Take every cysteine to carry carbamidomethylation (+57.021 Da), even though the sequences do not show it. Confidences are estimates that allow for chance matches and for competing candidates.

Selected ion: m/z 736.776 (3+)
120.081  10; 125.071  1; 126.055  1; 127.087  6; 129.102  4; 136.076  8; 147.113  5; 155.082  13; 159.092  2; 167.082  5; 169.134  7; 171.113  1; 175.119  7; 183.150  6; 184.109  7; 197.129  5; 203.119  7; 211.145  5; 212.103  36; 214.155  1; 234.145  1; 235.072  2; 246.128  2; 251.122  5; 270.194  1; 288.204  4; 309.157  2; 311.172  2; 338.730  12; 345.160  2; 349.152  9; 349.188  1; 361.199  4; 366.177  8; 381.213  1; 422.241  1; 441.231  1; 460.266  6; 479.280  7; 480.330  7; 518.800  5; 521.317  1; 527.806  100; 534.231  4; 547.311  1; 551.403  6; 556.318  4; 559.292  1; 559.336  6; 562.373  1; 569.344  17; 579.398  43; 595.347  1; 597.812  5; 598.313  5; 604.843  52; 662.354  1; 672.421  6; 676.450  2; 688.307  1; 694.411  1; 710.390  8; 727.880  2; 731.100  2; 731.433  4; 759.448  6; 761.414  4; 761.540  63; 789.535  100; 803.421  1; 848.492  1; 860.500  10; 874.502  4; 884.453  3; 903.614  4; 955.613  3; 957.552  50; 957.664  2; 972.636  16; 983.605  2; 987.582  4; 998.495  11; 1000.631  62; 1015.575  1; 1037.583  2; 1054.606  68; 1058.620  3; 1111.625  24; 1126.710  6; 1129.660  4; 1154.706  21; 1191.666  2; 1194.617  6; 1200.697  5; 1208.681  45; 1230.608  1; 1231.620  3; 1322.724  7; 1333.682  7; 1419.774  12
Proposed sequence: RLPLVPIPNPGPPTSLVVWR
Match probability: 99%
Monoisotopic mass: 2207.2943 Da | Bond coverage: 17 of 19 | Order not fixed by the main ion series: R1-L2, P3-L4
Fragment annotation: {"175.12": "y1+", "361.20": "y2+", "460.27": "y3+", "559.34": "y4+", "672.42": "y5+", "759.45": "y6+", "860.50": "y7+", "957.55": "y8+", "479.28": "y8++", "1054.61": "y9+", "527.81": "y9++", "1111.63": "y10+", "556.32": "y10++", "1208.68": "y11+", "604.84": "y11++", "1322.72": "y12+", "1419.77": "y13+", "710.39": "y13++", "270.19": "b2+", "480.33": "b4+", "579.40": "b5+", "676.45": "b6+", "338.73": "b6++", "789.54": "b7+", "1000.63": "b9+", "1154.71": "b11+", "422.24": "y7-NH3++", "1037.58": "y9-NH3+", "518.80": "y9-H2O++", "547.31": "y10-H2O++", "127.09": "b2-NH3++", "562.37": "b5-NH3+", "983.61": "b9-NH3+", "569.34": "b11-NH3++", "551.40": "a5+", "761.54": "a7+", "972.64": "a9+", "1126.71": "a11+", "731.10": "precursor-NH3+++", "155.08": "PG internal", "169.13": "VP-CO internal", "183.15": "LP-CO internal", "184.11": "PN-CO internal", "197.13": "VP internal", "211.15": "LP internal", "212.10": "PN internal", "309.16": "PNP internal", "349.19": "PGPP internal", "366.18": "PNPG internal", "595.35": "PPTSLV internal", "159.09": "imm(W)"}

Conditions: This sample is of Homo sapiens origin. The sample: material: stimulated saliva; extract: LysC and trypsin digest; method: nano-LC C18 reversed phase, Q Exactive HF, top12 DDA HCD. Fragmentation | HCD.